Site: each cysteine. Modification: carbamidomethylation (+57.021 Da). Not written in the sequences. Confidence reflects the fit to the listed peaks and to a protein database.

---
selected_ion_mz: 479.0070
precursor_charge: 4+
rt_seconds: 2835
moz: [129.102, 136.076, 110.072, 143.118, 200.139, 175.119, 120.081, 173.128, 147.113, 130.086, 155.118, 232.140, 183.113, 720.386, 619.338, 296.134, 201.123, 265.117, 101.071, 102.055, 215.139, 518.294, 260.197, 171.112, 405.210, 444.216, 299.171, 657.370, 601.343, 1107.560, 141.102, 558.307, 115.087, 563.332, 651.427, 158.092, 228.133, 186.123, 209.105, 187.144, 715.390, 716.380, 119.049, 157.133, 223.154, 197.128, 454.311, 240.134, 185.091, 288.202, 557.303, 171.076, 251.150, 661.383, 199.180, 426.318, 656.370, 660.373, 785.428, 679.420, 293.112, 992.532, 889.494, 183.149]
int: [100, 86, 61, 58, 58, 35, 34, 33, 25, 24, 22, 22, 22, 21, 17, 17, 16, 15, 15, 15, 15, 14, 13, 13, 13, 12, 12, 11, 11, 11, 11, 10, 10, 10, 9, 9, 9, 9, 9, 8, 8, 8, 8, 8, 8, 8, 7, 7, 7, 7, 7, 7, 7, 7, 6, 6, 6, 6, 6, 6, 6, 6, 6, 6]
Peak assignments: y1 +R at 175.119, y3 +TE at 405.210, y4 +L at 518.294, y5 +T at 619.338, y6 +T at 720.386, y9 +SGK at 992.532, y10 +D at 1107.560, b2 +NI at 228.133, y1-NH3 at 158.092, a2 at 200.139, internal SAH at 296.134, E immonium at 102.055, H immonium at 110.072
Call: NIGISAHIDSGKTTLTER [fairly confident]
Chemical formula: C80H137N25O29; Precursor mass error: -1.3 ppm; Matched intensity: 26%; Species: Homo sapiens; Neutral mass: 1911.999 Da

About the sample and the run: The sample under study is from Homo sapiens. Recorded for this sample: strain: HUVEC (primary human umbilical vein endothelial cells); material: endothelial cells; treatment: interleukin 1-beta; extract: cytoplasmic fraction; method: Q Exactive, data-dependent acquisition, label-free. The sample was digested using trypsin. Fragmented using HCD.